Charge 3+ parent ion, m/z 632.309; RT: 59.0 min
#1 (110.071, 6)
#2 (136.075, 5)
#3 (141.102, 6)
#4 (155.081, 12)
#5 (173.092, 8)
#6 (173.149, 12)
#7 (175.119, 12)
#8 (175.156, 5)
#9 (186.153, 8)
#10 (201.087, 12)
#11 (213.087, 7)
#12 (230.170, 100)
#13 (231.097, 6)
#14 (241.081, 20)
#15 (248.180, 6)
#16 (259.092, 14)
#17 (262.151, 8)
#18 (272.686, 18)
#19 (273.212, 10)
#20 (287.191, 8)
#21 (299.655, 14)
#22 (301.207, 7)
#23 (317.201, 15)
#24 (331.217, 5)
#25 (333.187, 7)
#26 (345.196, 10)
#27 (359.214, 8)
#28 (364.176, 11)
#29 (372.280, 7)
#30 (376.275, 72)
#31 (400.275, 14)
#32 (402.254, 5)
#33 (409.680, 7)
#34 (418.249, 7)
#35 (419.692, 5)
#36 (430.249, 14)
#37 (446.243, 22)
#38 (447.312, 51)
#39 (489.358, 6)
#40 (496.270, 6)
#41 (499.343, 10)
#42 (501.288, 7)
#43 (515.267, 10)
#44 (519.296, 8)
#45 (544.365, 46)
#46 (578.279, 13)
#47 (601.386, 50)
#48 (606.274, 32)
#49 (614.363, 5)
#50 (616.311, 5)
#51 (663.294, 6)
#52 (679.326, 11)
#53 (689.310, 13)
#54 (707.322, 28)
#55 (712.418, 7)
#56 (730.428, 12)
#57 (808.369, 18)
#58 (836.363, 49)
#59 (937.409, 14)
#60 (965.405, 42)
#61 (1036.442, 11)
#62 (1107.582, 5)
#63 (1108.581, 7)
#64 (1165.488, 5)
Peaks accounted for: 155.081 (internal GP), 173.092 (internal EA-CO), 201.087 (internal EA), 213.087 (internal TE-H2O), 230.170 (whole tag), 231.097 (internal TE), 241.081 (internal EE-H2O), 259.092 (internal EE), 272.686 (y3^2+), 317.201 (b1), 376.275 (y1), 418.249 (a2), 446.243 (b2), 447.312 (y2), 544.365 (y3), 578.279 (a3), 601.386 (y4), 606.274 (b3), 679.326 (a4), 689.310 (b4-H2O), 707.322 (b4), 712.418 (y5-H2O), 730.428 (y5), 808.369 (a5), 836.363 (b5), 937.409 (a6), 965.405 (b6), 1036.442 (b7), 1165.488 (b8)
Proposed peptides:
1. (tmt)-SEC(cam)TEEAEEGPAK(tmt)	very high
Intensity explained: 72%
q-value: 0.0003
Precursor neutral mass: 1893.905 Da

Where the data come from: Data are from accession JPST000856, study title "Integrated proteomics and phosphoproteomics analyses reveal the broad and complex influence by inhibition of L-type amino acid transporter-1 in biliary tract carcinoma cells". The sample is from Homo sapiens. enzyme=trypsin. The measurements were made on Q Exactive.